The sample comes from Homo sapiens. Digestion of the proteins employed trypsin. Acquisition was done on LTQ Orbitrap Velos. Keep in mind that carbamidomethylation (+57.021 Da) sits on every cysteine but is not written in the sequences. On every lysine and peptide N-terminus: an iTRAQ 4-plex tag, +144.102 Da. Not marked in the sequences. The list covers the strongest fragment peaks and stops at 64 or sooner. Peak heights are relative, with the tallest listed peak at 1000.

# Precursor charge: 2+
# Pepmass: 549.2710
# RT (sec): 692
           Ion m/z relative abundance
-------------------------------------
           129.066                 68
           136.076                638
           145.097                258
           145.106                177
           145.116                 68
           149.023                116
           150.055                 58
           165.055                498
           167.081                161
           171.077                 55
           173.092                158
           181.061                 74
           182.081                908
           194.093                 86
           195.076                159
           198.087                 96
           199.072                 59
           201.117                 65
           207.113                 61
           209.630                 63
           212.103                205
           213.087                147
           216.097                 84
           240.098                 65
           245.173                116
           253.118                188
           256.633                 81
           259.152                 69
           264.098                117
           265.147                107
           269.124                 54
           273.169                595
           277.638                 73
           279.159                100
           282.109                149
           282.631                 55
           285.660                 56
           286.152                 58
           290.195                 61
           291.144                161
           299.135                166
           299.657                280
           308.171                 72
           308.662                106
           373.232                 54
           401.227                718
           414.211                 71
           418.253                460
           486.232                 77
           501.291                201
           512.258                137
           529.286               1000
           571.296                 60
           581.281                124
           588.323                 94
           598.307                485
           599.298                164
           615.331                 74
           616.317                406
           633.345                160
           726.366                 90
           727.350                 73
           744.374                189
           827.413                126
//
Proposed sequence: QQQSQTAY
ID confidence: 99%
Formula: C43[13C]3H72N13[15N]O17; Precursor error: +0.3 ppm; Share of listed intensity explained: 56%; Residues the ladder does not order: none
Assigned peaks: y1 182.081 | y2 253.118 | b1 273.169 | b2 401.227 | b3 529.286 | b4 616.317 | b5 744.374 | b3-17 512.258 | b4-18 598.307 | b5-18 726.366 | b5-17 727.350 | b6-18 827.413 | a1 245.173 | a2 373.232 | a3 501.291 | a4 588.323 | internal-TA-28 145.097 | internal-TA 173.092 | internal-QS-18 198.087 | internal-QS 216.097 | immonium Y 136.076